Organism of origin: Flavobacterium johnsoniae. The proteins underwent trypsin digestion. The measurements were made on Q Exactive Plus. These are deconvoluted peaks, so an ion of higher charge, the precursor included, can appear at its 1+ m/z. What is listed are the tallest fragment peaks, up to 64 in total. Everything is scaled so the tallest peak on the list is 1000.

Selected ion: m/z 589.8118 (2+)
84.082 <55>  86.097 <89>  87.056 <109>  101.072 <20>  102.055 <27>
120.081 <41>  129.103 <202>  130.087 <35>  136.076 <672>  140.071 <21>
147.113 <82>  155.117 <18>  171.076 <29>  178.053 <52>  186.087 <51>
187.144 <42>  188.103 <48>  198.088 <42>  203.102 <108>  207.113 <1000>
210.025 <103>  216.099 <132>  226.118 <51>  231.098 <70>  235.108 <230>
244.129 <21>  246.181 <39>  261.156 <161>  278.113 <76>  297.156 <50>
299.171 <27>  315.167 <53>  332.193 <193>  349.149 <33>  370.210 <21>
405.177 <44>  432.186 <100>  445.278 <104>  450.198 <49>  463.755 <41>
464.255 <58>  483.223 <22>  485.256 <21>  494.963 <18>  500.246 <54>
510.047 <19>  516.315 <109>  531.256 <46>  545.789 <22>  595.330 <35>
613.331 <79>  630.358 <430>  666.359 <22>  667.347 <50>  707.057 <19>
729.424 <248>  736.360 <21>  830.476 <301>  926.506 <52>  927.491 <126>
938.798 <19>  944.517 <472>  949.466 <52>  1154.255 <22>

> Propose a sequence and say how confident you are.
AYNTVNALANK [0.99]

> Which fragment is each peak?
- 84.082: Imm-K-NH3
- 86.097: Imm-L/I
- 87.056: Imm-N
- 129.103: y1-H2O
- 130.087: y1-NH3
- 136.076: Imm-Y
- 147.113: y1
- 186.087: int. NA
- 188.103: int. NT-CO
- 198.088: int. NT-H2O
- 207.113: a2
- 216.099: int. NT
- 235.108: b2
- 244.129: y2-NH3
- 261.156: y2
- 278.113: int. YN
- 299.171: int. NAL
- 315.167: y3-NH3
- 332.193: y3
- 349.149: b3
- 370.210: int. NALA
- 432.186: b4-H2O
- 445.278: y4
- 450.198: b4
- 463.755: y9-H2O++
- 516.315: y5
- 531.256: b5-H2O
- 613.331: y6-NH3
- 630.358: y6
- 729.424: y7
- 830.476: y8
- 926.506: y9-H2O
- 927.491: y9-NH3
- 944.517: y9

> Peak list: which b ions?
b2, b3 and b4.

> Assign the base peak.
m/z 207.113 is a2: the first 2 residues (AY), charge 1+, minus CO.

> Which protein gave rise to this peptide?
GlcNAc-PI de-N-acetylase (SAMN05444388_11021, A0A1M5SIW9), residues 676 to 686; the same sequence is also encoded elsewhere (other genes: 1).

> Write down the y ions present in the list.
y1, y2, y3, y4, y5, y6, y7, y8 and y9.